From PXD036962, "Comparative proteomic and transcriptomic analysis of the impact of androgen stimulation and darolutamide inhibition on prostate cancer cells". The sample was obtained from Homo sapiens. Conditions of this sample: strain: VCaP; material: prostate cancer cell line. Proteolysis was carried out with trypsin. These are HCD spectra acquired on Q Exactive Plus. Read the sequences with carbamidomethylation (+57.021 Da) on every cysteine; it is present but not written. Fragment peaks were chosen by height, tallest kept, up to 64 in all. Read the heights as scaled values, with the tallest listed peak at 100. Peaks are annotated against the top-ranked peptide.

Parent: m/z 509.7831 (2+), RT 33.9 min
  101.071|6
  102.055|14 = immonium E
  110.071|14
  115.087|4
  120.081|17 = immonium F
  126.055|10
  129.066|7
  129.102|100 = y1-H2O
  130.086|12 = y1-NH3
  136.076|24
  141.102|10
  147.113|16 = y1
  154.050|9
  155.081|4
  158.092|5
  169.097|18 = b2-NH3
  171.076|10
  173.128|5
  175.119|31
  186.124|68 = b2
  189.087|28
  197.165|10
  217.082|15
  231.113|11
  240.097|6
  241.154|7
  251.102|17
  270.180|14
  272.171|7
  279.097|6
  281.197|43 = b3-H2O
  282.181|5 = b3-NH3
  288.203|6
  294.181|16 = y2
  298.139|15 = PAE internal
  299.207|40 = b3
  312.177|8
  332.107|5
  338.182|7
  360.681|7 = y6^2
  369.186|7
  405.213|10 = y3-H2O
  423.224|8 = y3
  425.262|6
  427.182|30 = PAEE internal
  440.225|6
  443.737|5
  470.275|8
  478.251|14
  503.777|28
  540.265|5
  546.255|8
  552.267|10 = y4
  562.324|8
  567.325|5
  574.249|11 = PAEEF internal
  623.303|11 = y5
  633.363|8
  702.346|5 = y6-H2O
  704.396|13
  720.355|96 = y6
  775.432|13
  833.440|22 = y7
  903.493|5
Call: GKLPAEEFK
Confidence in the match: 0.99
Other candidates: -
Formula: C47H75N11O14
Calculated mass: 1017.5495 Da
Intensity explained: 57%
Cleavages seen: 7 of 8
Order taken from the database: G1-K2